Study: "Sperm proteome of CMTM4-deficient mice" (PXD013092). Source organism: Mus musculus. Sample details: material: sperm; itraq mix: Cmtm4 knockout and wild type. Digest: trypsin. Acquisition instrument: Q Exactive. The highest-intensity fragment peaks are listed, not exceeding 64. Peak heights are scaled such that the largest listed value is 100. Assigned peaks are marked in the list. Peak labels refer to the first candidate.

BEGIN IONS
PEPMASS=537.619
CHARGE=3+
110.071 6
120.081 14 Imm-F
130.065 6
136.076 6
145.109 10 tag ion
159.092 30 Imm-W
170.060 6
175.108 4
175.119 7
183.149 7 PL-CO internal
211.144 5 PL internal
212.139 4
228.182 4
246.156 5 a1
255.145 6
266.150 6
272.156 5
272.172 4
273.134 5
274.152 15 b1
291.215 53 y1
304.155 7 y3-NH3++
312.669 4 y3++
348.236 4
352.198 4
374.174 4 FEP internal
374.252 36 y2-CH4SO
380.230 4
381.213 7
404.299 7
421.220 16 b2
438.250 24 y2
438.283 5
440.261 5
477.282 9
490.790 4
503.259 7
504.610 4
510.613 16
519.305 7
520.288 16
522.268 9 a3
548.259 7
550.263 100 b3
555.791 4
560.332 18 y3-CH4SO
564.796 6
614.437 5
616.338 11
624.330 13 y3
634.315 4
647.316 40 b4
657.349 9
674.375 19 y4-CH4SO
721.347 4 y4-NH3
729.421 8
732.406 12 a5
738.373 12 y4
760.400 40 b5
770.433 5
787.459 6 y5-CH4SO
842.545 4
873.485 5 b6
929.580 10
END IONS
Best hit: [+144.1021]-EFEPLLNWM[+15.9949]K[+144.1021] (prob. 0.99)
Elemental formula: C70[13C]6H115N15[15N]2O19S
Bond coverage: 9 of 9
Organism: Mus musculus
Precursor neutral mass: 1609.835 Da
Order not shown by the fragments: none